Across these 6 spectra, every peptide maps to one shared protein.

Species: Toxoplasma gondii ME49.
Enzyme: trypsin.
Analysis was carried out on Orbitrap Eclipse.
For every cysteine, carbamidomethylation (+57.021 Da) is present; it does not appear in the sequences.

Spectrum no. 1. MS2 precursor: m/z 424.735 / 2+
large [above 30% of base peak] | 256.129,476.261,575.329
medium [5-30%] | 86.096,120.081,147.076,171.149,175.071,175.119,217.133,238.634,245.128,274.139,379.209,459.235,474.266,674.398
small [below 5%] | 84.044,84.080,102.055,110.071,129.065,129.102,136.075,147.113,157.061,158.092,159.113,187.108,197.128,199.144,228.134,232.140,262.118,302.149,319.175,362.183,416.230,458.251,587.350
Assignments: 175.12 y(1) +R; 232.14 y(2) +G; 379.21 y(3) +F; 476.26 y(4) +P; 238.63 y(4)^2; 575.33 y(5) +V; 674.40 y(6) +V; 175.07 b(2) +SS; 274.14 b(3) +V; 158.09 y(1)-17; 362.18 y(3)-17; 458.25 y(4)-18; 459.24 y(4)-17; 157.06 b(2)-18; 256.13 b(3)-18; 147.08 a(2); 159.11 int(SV-28); 171.15 int(VV-28); 187.11 int(SV); 197.13 int(VP); 199.14 int(VV); 217.13 int(PF-28); 245.13 int(PF); 302.15 int(PFG); 120.08 imm F
Ranking:
1. SSVVPFGR	0.99

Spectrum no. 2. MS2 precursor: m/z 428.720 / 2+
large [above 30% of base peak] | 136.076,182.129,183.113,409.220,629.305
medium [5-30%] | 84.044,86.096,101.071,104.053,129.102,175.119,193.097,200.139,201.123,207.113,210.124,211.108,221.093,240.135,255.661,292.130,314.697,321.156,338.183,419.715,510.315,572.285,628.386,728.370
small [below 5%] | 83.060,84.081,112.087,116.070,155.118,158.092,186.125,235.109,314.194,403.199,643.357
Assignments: 175.12 y(1) +R; 338.18 y(2) +Y; 409.22 y(3) +A; 572.29 y(4) +Y; 629.31 y(5) +G; 728.37 y(6) +V; 158.09 y(1)-17; 321.16 y(2)-17; 210.12 b(2)-18; 211.11 b(2)-17; 101.07 a(1); 200.14 a(2); 419.72 parent-18^2; 193.10 int(GY-28); 207.11 int(YA-28); 221.09 int(GY); 235.11 int(YA); 292.13 int(GYA); 84.04 imm Q-17; 112.09 imm R-17; 136.08 imm Y
Ranking:
1. QVGYAYR	0.99

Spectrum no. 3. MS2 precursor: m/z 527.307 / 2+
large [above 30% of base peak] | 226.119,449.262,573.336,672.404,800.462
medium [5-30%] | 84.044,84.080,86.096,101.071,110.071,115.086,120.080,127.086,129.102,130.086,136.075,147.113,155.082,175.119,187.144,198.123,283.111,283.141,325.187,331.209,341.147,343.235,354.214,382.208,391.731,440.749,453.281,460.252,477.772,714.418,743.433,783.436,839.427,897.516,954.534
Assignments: 175.12 y(1) +R; 331.21 y(3) +GV; 460.25 y(4) +E; 573.34 y(5) +I; 672.40 y(6) +V; 800.46 y(7) +Q; 897.52 y(8) +P; 449.26 y(8)^2; 954.53 y(9) +G; 477.77 y(9)^2; 382.21 b(4); 783.44 y(7)-17; 391.73 y(7)-18^2; 440.75 y(8)-17^2; 129.10 a(2); 354.21 a(4); 127.09 int(GP-28); 155.08 int(GP); 198.12 int(PQ-28); 226.12 int(PQ); 283.14 int(GPQ); 325.19 int(PQV); 84.04 imm E-18; 86.10 imm L/I; 101.07 imm Q
Ranking:
1. VGPQVIEGVR	0.99

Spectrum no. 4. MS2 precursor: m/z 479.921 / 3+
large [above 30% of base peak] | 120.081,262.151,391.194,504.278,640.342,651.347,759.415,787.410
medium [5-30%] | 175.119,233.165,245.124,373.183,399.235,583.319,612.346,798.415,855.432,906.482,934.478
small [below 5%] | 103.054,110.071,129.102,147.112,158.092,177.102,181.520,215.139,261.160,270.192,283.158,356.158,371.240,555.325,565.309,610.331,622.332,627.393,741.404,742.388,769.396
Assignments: 175.12 y(1) +R; 262.15 y(2) +S; 391.19 y(3) +E; 504.28 y(4) +L; 651.35 y(5) +F; 798.42 y(6) +F; 855.43 y(7) +G; 270.19 b(2) +RL; 399.24 b(3) +E; 583.32 b(5) +PS; 640.34 b(6) +G; 787.41 b(7) +F; 934.48 b(8) +F; 158.09 y(1)-17; 245.12 y(2)-17; 373.18 y(3)-18; 565.31 b(5)-18; 283.16 b(5)-18^2; 622.33 b(6)-18; 769.40 b(7)-18; 371.24 a(3); 555.33 a(5); 612.35 a(6); 759.42 a(7); 906.48 a(8); 233.17 int(FL-28); 261.16 int(FL); 120.08 imm F
Ranking:
1. RLEPSGFFLESR	0.99

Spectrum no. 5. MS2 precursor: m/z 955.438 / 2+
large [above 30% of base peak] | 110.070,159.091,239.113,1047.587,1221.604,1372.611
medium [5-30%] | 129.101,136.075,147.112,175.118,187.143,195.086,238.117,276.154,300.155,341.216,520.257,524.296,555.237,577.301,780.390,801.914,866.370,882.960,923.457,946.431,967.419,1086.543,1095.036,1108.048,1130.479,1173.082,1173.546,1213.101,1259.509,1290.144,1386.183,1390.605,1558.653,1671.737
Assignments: 147.11 y(1) +K; 276.15 y(2) +E; 577.30 y(5) +GML; 866.37 y(7) +CE; 967.42 y(8) +T; 1130.48 y(9) +Y; 1259.51 y(10) +E; 1372.61 y(11) +I; 1558.65 y(13) +AD; 1671.74 y(14) +I; 239.11 b(2) +HT; 780.39 b(7); 1390.61 b(12); 129.10 y(1)-18; 520.26 b(5)-18; 946.43 parent-18^2; 300.16 int(IAD); 110.07 imm H; 136.08 imm Y
Ranking:
1. HTIADIEYTCEGMLEK	0.99

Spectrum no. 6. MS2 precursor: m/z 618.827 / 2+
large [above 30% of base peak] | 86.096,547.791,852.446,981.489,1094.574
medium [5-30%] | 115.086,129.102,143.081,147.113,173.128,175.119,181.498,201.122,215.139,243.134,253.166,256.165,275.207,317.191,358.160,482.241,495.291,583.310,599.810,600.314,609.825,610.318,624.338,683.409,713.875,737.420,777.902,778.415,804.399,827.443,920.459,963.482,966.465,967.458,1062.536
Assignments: 147.11 y(1) +K; 275.21 y(2) +K; 495.29 y(4) +GY; 624.34 y(5) +E; 737.42 y(6) +L; 852.45 y(7) +D; 981.49 y(8) +E; 1094.57 y(9) +L; 547.79 y(9)^2; 583.31 y(10)^2 +A; 143.08 b(2) +AA; 256.17 b(3) +L; 129.10 y(1)-18; 963.48 y(8)-18; 482.24 y(8)-18^2; 115.09 a(2); 609.83 parent-18^2; 610.32 parent-17^2; 215.14 int(LE-28); 243.13 int(LE); 358.16 int(LED); 86.10 imm L/I
Ranking:
1. AALEDLEGYKK	0.99

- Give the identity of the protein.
  Myosin-B/C (O00936).

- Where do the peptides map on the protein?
  SSVVPFGR (28-35), AALEDLEGYKK (181-191), VGPQVIEGVR (424-433), RLEPSGFFLESR (573-584), HTIADIEYTCEGMLEK (595-610), QVGYAYR (710-716).

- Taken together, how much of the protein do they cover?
  The peptides include 64 of the 1171 residues of the protein (5%).